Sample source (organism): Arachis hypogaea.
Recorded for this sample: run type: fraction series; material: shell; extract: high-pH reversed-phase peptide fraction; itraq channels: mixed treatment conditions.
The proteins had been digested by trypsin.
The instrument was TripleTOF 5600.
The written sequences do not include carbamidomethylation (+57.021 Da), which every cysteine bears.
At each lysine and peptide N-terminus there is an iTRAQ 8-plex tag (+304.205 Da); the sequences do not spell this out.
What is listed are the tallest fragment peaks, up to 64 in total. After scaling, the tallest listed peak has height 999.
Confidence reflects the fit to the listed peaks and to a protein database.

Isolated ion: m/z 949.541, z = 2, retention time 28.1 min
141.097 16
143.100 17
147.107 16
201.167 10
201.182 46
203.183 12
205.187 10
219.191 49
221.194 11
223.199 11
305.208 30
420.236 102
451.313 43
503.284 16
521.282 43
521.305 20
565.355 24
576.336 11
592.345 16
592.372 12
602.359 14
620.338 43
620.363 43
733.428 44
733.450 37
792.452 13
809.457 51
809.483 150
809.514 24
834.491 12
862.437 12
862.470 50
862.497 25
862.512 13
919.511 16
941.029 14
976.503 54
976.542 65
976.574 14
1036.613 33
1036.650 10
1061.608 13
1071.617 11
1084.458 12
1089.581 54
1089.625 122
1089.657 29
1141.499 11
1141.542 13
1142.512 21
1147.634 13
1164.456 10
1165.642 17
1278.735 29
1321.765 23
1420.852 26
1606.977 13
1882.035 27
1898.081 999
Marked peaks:
y1	451.313
y2	565.355
y4	809.483
y7	1036.613
y8	1165.642
y9	1278.735
b1	420.236
b2	521.282
b3	620.363
b4	733.450
b5	862.470
b6	919.511
b7	976.542
b8	1089.625
y4-NH3	792.452
y8-H2O	1147.634
b2-H2O	503.284
b8-H2O	1071.617
a3	592.372
a5	834.491
a8	1061.608
p-NH3++	941.029
p	1898.081
Proposed sequence: DTVLEGGIPFNK 99%
Molecular formula: C72[13C]14H140N20[15N]2O25; Theoretical neutral mass: 1897.0770 Da; Matched intensity: 70%; Backbone bonds with an ion: 10 of 11; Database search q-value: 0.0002; Residues the ladder does not order: P9-F10